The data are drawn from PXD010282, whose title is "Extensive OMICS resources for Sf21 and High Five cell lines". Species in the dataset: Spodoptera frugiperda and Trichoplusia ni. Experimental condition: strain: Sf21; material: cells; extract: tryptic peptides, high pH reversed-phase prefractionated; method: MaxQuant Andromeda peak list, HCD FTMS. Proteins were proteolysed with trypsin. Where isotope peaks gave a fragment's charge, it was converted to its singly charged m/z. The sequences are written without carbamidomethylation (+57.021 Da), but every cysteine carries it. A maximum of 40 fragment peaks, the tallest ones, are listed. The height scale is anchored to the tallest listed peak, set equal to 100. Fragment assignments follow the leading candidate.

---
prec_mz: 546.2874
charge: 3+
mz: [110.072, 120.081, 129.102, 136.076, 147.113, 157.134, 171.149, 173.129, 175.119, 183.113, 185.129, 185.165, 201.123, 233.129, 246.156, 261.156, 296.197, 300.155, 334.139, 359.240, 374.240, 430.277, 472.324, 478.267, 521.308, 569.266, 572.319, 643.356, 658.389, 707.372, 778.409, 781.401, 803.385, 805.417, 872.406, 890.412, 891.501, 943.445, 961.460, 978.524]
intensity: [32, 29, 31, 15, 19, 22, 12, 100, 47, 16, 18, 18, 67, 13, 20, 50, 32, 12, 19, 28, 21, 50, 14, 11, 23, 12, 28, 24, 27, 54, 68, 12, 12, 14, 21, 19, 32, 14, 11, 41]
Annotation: y4+ = 430.277; y1+ = 175.119; H immonium = 110.072; b5-H2O+ = 572.319; y3+ = 359.240; y6+ = 658.389; b6-H2O+ = 643.356; y2+ = 246.156; b8-H2O+ = 890.412; internal-ALD = 300.155; b7-H2O+ = 803.385; b9-H2O+ = 961.460
Peptide call: EPLLHACSALDALAR, probability 90%
Calculated monoisotopic mass: 1635.8403 Da
Explained intensity: 28%
Backbone bonds with an ion: 5 of 14
Observed mass: 1635.840 Da